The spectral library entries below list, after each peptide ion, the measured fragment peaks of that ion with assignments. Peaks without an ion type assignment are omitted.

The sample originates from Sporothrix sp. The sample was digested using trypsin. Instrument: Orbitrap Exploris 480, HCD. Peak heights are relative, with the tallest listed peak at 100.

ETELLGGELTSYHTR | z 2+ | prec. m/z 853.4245
136.075	7 immonium Y
175.119	12 y1
197.128	6 int LT-H2O
199.181	4 int LL-CO
203.104	5 a2
213.087	19 b2-H2O
215.139	7 int LT
227.177	4 int LL
231.096	9 b2
243.134	11 int EL
244.095	4 int GGE
276.169	5 y2
342.130	35 b3-H2O
344.184	6 int TEL
357.179	5 int LGGE
360.141	33 b3
413.229	6 y3
445.233	5 a4
455.214	13 b4-H2O
473.223	12 b4
625.321	4 b6-H2O
663.320	8 y5
764.369	16 y6
844.916	5 prec-NH3^2
877.451	18 y7
1006.498	6 y8
1063.519	21 y9
1102.537	4 y10-H2O
1103.511	6 y10-NH3
1120.539	100 y10
1233.624	41 y11
1346.710	7 y12
Estimated probability: 99%